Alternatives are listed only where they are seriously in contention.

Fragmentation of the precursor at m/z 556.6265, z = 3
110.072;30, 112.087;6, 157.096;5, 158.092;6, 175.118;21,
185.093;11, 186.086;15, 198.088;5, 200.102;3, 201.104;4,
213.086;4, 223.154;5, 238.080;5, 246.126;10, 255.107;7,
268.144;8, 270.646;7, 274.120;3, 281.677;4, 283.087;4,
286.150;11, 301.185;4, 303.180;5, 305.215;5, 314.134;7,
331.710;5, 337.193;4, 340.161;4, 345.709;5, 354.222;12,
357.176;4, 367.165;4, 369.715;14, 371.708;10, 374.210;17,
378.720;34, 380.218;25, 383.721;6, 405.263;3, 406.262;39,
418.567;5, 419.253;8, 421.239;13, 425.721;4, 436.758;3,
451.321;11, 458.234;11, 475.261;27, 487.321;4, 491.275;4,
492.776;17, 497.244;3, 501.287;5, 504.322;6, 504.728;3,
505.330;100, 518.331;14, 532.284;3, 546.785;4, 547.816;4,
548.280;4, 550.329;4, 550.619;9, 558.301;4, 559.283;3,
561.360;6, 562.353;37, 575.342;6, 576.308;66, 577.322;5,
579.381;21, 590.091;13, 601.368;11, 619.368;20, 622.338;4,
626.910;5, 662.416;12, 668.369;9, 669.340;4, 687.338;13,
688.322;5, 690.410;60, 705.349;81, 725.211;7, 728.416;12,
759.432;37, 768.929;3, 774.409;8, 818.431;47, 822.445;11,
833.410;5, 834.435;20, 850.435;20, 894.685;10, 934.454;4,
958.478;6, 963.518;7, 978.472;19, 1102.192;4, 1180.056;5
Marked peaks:
mz,ion
175.118,y1+ +R
303.180,y2+ +Q
374.210,y3+ +A
475.261,y4+ +T
576.308,y5+ +T
705.349,y6+ +E
818.431,y7+ +L
978.472,y8+ +C[Carbamidomethyl]
406.262,b1+ +[TMTpro]-T
505.330,b2+ +V
562.353,b3+ +G
690.410,b4+ +Q
850.435,b5+ +C[Carbamidomethyl]
963.518,b6+ +L
158.092,y1-NH3+
286.150,y2-NH3+
458.234,y4-NH3+
558.301,y5-H2O+
559.283,y5-NH3+
687.338,y6-H2O+
688.322,y6-NH3+
487.321,b2-H2O+
833.410,b5-NH3+
662.416,a4+
822.445,a5+
550.619,precursor-H2O+++
834.435,precursor++
157.096,VG internal
186.086,GQ internal
200.102,AQ internal
246.126,C[Carbamidomethyl]L-CO internal
274.120,C[Carbamidomethyl]L internal
112.087,immonium R-NH3
305.215,cleaved tag
Peptide: [TMTpro]-TVGQC[Carbamidomethyl]LETTAQR (confidence 99%)
Elemental formula: C62[13C]7H119N19[15N]2O24S | Intensity explained: 56% | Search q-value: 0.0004 | Observed mass: 1666.858 Da

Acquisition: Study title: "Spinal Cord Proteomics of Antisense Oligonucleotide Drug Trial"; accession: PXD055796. The sample derives from Homo sapiens. Recorded for this sample: run type: fraction series; material: spinal cord tissue; extract: high-pH reversed-phase peptide fraction; fraction: 62. Enzyme used for proteolysis: trypsin. Spectra from Orbitrap Astral, fragmentation method HCD.